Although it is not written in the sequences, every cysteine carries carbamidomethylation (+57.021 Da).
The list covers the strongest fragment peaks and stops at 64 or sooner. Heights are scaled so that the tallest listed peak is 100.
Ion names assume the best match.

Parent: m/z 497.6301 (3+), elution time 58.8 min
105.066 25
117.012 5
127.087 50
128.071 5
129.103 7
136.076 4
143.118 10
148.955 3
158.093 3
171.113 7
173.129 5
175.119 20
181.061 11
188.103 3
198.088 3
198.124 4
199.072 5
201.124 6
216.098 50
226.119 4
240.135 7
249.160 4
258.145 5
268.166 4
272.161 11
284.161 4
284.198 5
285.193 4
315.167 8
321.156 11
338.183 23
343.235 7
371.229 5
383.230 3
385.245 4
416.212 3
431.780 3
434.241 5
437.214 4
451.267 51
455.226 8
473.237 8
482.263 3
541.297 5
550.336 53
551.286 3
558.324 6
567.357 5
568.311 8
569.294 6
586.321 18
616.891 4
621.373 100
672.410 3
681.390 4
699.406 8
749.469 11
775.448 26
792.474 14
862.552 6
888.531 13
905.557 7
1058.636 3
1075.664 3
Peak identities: 175.119 [y1] | 338.183 [y2] | 451.267 [y3] | 550.336 [y4] | 621.373 [y5] | 792.474 [y6] | 905.557 [y7] | 1075.664 [y9] | 216.098 [b2] | 315.167 [b3] | 416.212 [b4] | 473.237 [b5] | 586.321 [b6] | 699.406 [b7] | 158.093 [y1-NH3] | 321.156 [y2-NH3] | 434.241 [y3-NH3] | 775.448 [y6-NH3] | 888.531 [y7-NH3] | 1058.636 [y9-NH3] | 198.088 [b2-H2O] | 199.072 [b2-NH3] | 455.226 [b5-H2O] | 568.311 [b6-H2O] | 569.294 [b6-NH3] | 681.390 [b7-H2O] | 188.103 [a2] | 558.324 [a6] | 143.118 [internal-GI-CO] | 171.113 [internal-GI] | 173.129 [internal-VT-CO] | 201.124 [internal-VT] | 240.135 [internal-VTG-H2O] | 258.145 [internal-VTG] | 272.161 [internal-TGI] | 284.198 [internal-GIL] | 285.193 [internal-LK[Carbamyl]] | 371.229 [internal-VTGI] | 385.245 [internal-TGIL] | 136.076 [immonium Y]
First choice: SQVTGILK[Carbamyl]AVLYR, 90%
Share of listed intensity explained: 75% | Bond coverage: 11 of 12 | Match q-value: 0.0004 | Source protein: Toluene efflux pump periplasmic linker protein TtgA (ttgA, A0A0S4KRY5) | Protein positions: 68-80 | Stretches of unproven order: S1-Q2

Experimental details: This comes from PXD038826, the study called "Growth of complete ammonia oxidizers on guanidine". The specimen is from Candidatus Nitrospira inopinata. Cleavage enzyme: trypsin. For these measurements the instrument was Q Exactive HF and fragmentation was done by HCD.